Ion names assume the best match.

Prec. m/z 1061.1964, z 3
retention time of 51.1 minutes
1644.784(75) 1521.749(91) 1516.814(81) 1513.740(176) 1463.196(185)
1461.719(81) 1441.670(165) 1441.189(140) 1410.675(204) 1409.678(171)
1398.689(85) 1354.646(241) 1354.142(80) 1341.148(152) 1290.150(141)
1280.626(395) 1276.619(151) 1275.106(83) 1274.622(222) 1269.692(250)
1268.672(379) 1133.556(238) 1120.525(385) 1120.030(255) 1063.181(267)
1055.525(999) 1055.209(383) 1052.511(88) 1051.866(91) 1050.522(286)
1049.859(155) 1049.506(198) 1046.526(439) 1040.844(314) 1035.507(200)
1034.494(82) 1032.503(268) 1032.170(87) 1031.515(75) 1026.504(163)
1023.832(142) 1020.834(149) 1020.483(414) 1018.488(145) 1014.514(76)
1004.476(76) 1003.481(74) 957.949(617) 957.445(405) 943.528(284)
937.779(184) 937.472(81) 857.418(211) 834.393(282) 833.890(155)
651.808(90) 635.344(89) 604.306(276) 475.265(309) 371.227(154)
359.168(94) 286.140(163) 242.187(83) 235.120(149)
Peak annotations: 475.265 -> y(4) | 604.306 -> y(5) | 834.393 -> y(7) | 1020.483 -> y(8) | 1133.556 -> y(9) | 1280.626 -> y(10) | 957.445 -> y(15)(2+) | 1120.030 -> y(18)(2+) | 937.779 -> y(23)(3+) | 242.187 -> b(2) | 371.227 -> b(3) | 943.528 -> b(8) | 1268.672 -> b(11) | 1516.814 -> b(13) | 1354.142 -> b(22)(2+) | 359.168 -> y(3)-NH3 | 1276.619 -> y(21)-NH3(2+) | 1055.525 -> precursor-NH3(3+) | 957.949 -> y(15)(2+) isotope | 1120.525 -> y(18)(2+) isotope | 1354.646 -> b(22)(2+) isotope
Putative peptide: IKELESSRPVETFPHEFLWTEEVNSR, carrying a sodium ion in place of a proton (+21.982 Da) at an undetermined site, probability 40%

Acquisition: This sample is of Dictyostelium discoideum origin. The study identifies the PripA-TbcrA complex acting as a Rab GAP cascade during macropinosome maturation in Dictyostelium. Proteins bound to PripA-GFP were pulled down with anti-GFP beads, separated by SDS-PAGE, and each lane was cut into three slices for LC-MS/MS. The proteins were cleaved with trypsin. Acquired on Q Exactive with HCD.